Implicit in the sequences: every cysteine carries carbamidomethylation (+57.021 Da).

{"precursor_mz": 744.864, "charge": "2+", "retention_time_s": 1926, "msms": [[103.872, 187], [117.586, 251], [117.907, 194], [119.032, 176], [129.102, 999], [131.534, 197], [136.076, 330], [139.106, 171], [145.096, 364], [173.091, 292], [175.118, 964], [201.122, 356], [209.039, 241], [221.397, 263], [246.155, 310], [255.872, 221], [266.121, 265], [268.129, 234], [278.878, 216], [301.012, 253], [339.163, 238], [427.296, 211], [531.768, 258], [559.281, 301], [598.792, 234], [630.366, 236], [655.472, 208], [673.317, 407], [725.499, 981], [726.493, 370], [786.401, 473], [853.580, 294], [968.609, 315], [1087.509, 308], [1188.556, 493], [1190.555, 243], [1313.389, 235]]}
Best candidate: TAQTDSVLNSPEAR
Confidence: 90%
Calculated monoisotopic mass: 1487.7216 Da
Explained intensity: 25%
Backbone bonds with an ion: 6 of 13
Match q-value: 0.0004
Source protein: N5-carboxyaminoimidazole ribonucleotide mutase (purE, A0A0K2GI72)
Neutral mass: 1487.713 Da
Peaks accounted for:
a2: 145.096
b2: 173.091
y1: 175.118
y2: 246.155
y5: 559.281
y6: 673.317
y7: 786.401

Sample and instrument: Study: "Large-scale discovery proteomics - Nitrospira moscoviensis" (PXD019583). Material from Nitrospira moscoviensis was analysed. Experimental condition: run type: fraction series; strain: M-1; genome: NZ_CP011801.1; material: cells; medium: NOB mineral salts medium with nitrite; setting: membrane bioreactor, steady state; extract: soluble protein fraction, high pH reversed-phase fractionated; fraction: high pH fraction 3. The enzyme used for digestion was trypsin. Measurements were performed with Q Exactive as the instrument.